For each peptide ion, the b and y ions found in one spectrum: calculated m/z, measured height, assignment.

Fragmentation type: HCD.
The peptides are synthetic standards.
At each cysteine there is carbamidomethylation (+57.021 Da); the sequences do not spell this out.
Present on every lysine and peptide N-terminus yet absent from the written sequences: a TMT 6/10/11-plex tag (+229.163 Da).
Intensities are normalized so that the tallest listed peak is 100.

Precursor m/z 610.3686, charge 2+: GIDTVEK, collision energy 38
933.545 / 6 "y6"
844.461 / 18 "b6"
820.461 / 20 "y5"
715.419 / 24 "b5"
705.434 / 42 "y4"
616.350 / 24 "b4"
604.387 / 14 "y3"
515.303 / 80 "b3"
505.318 / 30 "y2"
400.276 / 16 "b2"
376.276 / 100 "y1"
287.192 / 20 "b1"

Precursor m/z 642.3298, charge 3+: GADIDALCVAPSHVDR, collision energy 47
1040.494 / 2 "y9"
885.488 / 6 "b7"
880.464 / 5 "y8"
781.395 / 7 "y7"
772.404 / 35 "b6"
710.358 / 15 "y6"
701.367 / 100 "b5"
613.305 / 7 "y5"
586.340 / 18 "b4"
526.273 / 5 "y4"
473.256 / 72 "b3"
389.214 / 6 "y3"
358.229 / 8 "b2"
355.683 / 1 "y6++"
307.156 / 1 "y5++"
290.146 / 5 "y2"
287.192 / 6 "b1"
263.640 / 4 "y4++"
175.119 / 33 "y1"

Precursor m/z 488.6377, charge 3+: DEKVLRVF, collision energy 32
633.408 / 10 "y5"
560.358 / 76 "y7++"
534.340 / 6 "y4"
522.329 / 54 "b5++"
495.837 / 24 "y6++"
474.240 / 9 "b2"
465.787 / 100 "b4++"
421.256 / 4 "y3"
416.252 / 46 "b3++"
345.197 / 31 "b1"
265.155 / 10 "y2"
166.086 / 27 "y1"

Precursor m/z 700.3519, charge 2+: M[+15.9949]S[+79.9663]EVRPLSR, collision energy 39
856.500 / 12 "y7"
727.457 / 29 "y6"
472.288 / 100 "y4"
428.754 / 16 "y7++"
377.206 / 24 "b1"
364.232 / 15 "y6++"
262.151 / 14 "y2"
175.119 / 90 "y1"

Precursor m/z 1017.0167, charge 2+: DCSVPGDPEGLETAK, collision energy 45
1342.705 / 1 "y11"
1073.604 / 5 "y8"
976.551 / 1 "y7"
960.429 / 9 "b7"
847.509 / 6 "y6"
845.402 / 1 "b6"
790.487 / 1 "y5"
691.328 / 21 "b4"
677.403 / 9 "y4"
592.260 / 95 "b3"
548.361 / 22 "y3"
505.228 / 86 "b2"
447.313 / 25 "y2"
376.276 / 44 "y1"
345.197 / 100 "b1"

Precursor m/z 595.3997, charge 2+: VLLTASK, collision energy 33
861.561 / 100 "y6"
814.524 / 12 "b6"
748.477 / 64 "y5"
727.492 / 12 "b5"
656.454 / 17 "b4"
635.393 / 90 "y4"
555.407 / 59 "b3"
534.345 / 32 "y3"
463.308 / 35 "y2"
442.323 / 77 "b2"
376.276 / 44 "y1"
329.239 / 93 "b1"

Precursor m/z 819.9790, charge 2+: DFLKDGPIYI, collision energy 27
1294.761 / 6 "y9"
1134.656 / 3 "b6"
1077.635 / 14 "b5"
754.432 / 66 "b9++"
672.900 / 79 "b8++"
616.358 / 8 "b7++"
605.350 / 4 "b3"
567.832 / 6 "b6++"
562.324 / 12 "y5"
539.321 / 100 "b5++"
505.302 / 2 "y4"
492.266 / 3 "b2"
345.197 / 8 "b1"
295.165 / 3 "y2"

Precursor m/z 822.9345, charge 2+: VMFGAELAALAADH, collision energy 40
1232.691 / 3 "b10"
1119.607 / 16 "b9"
1048.570 / 23 "b8"
977.533 / 24 "b7"
864.449 / 86 "b6"
735.406 / 28 "b5"
668.336 / 1 "y7"
664.369 / 23 "b4"
607.348 / 14 "b3"
597.299 / 2 "y6"
526.262 / 4 "y5"
460.279 / 27 "b2"
413.178 / 13 "y4"
342.141 / 17 "y3"
329.239 / 31 "b1"
271.104 / 38 "y2"
156.077 / 100 "y1"

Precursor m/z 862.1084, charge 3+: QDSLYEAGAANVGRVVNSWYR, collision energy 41
1205.603 / 8 "b20++"
1164.573 / 9 "b9"
1093.536 / 12 "b8"
1056.535 / 34 "y19++"
1036.515 / 15 "b7"
965.478 / 40 "b6"
930.494 / 7 "b16++"
923.473 / 21 "y7"
874.945 / 7 "y16++"
836.435 / 45 "b5"
831.426 / 9 "b14++"
824.405 / 17 "y6"
810.424 / 33 "y15++"
774.905 / 11 "y14++"
725.337 / 15 "y5"
673.372 / 92 "b4"
618.336 / 7 "y10++"
611.294 / 11 "y4"
560.288 / 57 "b3"
524.262 / 7 "y3"
473.256 / 71 "b2"
358.229 / 34 "b1"
338.182 / 17 "y2"
175.119 / 100 "y1"

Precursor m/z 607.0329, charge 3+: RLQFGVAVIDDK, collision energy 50
1100.678 / 2 "b8"
1001.609 / 18 "b7"
930.572 / 25 "b6"
889.519 / 3 "y6"
831.504 / 64 "b5"
818.482 / 6 "y5"
774.482 / 13 "b4"
719.414 / 24 "y4"
627.414 / 15 "b3"
606.330 / 55 "y3"
501.308 / 15 "b7++"
499.355 / 45 "b2"
491.303 / 53 "y2"
465.790 / 38 "b6++"
416.256 / 97 "b5++"
387.745 / 14 "b4++"
386.271 / 32 "b1"
376.276 / 100 "y1"
314.211 / 24 "b3++"
250.181 / 5 "b2++"
193.639 / 24 "b1++"

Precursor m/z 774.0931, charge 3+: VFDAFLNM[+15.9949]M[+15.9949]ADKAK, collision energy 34
1036.567 / 8 "b7"
996.520 / 3 "y13++"
990.635 / 4 "y5"
922.524 / 10 "b6"
919.598 / 5 "y4"
865.473 / 5 "y11++"
809.440 / 21 "b5"
804.571 / 9 "y3"
756.420 / 3 "y9++"
699.878 / 3 "y8++"
662.371 / 16 "b4"
642.856 / 2 "y7++"
591.334 / 52 "b3"
569.339 / 4 "y6++"
495.821 / 12 "y5++"
476.307 / 10 "b2"
460.302 / 8 "y4++"
447.313 / 15 "y2"
402.789 / 100 "y3++"
376.276 / 21 "y1"
329.239 / 39 "b1"

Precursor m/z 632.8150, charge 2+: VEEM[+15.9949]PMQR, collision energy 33
1090.511 / 9 "b7"
962.452 / 10 "b6"
936.391 / 15 "y7"
807.349 / 11 "y6"
734.359 / 51 "b4"
678.306 / 18 "y5"
587.324 / 100 "b3"
531.271 / 29 "y4"
458.281 / 37 "b2"
329.239 / 51 "b1"
303.178 / 9 "y2"
175.119 / 81 "y1"

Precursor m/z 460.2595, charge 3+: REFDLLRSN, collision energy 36
993.500 / 3 "y8"
890.493 / 6 "b5"
864.457 / 5 "y7"
777.409 / 8 "b4"
717.389 / 12 "y6"
602.362 / 34 "y5"
502.292 / 20 "b6++"
489.278 / 22 "y4"
445.750 / 28 "b5++"
389.208 / 100 "b4++"
376.194 / 5 "y3"
331.695 / 3 "b3++"
258.161 / 10 "b2++"
220.093 / 5 "y2"
193.639 / 11 "b1++"
133.061 / 6 "y1"

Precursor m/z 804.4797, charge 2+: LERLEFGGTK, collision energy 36
1265.705 / 11 "y9"
1232.684 / 21 "b9"
1136.662 / 15 "y8"
1131.636 / 11 "b8"
1074.615 / 10 "b7"
1017.593 / 13 "b6"
980.561 / 66 "y7"
870.525 / 70 "b5"
867.477 / 33 "y6"
741.482 / 9 "b4"
738.435 / 91 "y5"
633.356 / 13 "y9++"
628.398 / 54 "b3"
591.366 / 43 "y4"
568.835 / 100 "y8++"
534.345 / 23 "y3"
509.300 / 2 "b6++"
477.323 / 18 "y2"
472.297 / 34 "b2"
376.276 / 81 "y1"
343.254 / 30 "b1"